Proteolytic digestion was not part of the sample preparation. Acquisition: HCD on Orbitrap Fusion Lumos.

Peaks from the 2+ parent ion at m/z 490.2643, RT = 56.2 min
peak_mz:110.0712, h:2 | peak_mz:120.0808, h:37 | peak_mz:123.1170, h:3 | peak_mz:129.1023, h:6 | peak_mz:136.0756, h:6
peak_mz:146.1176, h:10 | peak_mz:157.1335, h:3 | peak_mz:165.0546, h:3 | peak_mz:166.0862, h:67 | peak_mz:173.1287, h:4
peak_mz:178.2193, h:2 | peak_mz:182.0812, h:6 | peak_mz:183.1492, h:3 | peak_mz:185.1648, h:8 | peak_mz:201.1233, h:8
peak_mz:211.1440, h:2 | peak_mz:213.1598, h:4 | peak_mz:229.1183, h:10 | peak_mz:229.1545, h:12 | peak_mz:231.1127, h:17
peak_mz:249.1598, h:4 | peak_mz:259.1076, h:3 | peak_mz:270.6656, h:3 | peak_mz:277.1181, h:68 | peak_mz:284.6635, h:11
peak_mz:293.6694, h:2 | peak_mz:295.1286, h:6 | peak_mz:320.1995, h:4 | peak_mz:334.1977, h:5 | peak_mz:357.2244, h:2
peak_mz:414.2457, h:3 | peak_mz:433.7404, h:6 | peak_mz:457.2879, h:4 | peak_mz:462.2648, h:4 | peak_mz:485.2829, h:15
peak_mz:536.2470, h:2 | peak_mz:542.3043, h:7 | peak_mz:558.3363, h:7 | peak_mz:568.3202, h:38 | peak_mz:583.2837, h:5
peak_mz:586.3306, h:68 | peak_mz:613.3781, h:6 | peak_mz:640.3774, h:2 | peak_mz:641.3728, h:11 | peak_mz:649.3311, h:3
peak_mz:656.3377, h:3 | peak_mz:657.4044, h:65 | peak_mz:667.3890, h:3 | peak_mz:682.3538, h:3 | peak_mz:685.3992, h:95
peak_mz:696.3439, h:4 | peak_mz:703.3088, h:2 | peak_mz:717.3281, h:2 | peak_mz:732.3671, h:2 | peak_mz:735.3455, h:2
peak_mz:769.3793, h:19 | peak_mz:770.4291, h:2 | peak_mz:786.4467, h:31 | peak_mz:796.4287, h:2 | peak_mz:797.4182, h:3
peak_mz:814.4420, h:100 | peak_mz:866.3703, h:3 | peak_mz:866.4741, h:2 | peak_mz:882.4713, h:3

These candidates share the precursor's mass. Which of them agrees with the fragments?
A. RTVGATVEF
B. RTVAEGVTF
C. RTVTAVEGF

Answer: A

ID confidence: 0.99
Fragment assignments: 120.0808 [immonium F]; 166.0862 [y1]; 173.1287 [TV-CO internal]; 201.1233 [TV internal]; 229.1183 [VE internal]; 277.1181 [y2-H2O]; 284.6635 [b6-H2O(2+)]; 293.6694 [b6(2+)]; 295.1286 [y2]; 334.1977 [b7-H2O(2+)]; 357.2244 [b3]; 414.2457 [b4]; 457.2879 [a5]; 485.2829 [b5]; 558.3363 [a6]; 568.3202 [b6-H2O]; 586.3306 [b6]; 657.4044 [a7]; 667.3890 [b7-H2O]; 685.3992 [b7]; 786.4467 [a8]; 796.4287 [b8-H2O]; 797.4182 [b8-NH3]; 814.4420 [b8]